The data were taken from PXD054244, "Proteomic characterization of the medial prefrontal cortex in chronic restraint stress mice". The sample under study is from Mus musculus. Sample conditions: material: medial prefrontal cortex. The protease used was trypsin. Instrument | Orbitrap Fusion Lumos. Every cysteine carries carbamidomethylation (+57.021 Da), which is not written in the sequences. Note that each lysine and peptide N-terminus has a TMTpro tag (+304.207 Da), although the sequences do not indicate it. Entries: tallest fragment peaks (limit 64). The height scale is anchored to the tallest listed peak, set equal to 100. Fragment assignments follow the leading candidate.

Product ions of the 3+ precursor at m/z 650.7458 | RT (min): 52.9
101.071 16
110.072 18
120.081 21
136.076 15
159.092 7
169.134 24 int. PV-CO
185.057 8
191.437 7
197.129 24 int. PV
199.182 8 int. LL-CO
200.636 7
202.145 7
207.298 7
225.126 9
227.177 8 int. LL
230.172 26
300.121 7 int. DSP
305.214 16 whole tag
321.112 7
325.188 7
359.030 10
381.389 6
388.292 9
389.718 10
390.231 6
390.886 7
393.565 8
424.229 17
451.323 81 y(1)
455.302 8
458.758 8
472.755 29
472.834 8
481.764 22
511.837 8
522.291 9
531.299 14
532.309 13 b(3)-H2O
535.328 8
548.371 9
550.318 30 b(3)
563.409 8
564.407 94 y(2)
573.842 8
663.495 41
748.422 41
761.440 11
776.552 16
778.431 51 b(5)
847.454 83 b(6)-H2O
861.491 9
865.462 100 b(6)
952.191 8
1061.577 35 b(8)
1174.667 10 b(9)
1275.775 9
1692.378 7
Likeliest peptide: SASLDSPVLLVIK - 0.99
Mods: only the fixed ones; Formula: C77[13C]14H158N16[15N]4O25; Calculated mass: 1949.2058 Da; Error: +5.0 ppm; Bond coverage: 7 of 12; Species: Mus musculus; Order not fixed by the main ion series: S1-S3, L4-D5, P7-V8, L10-V11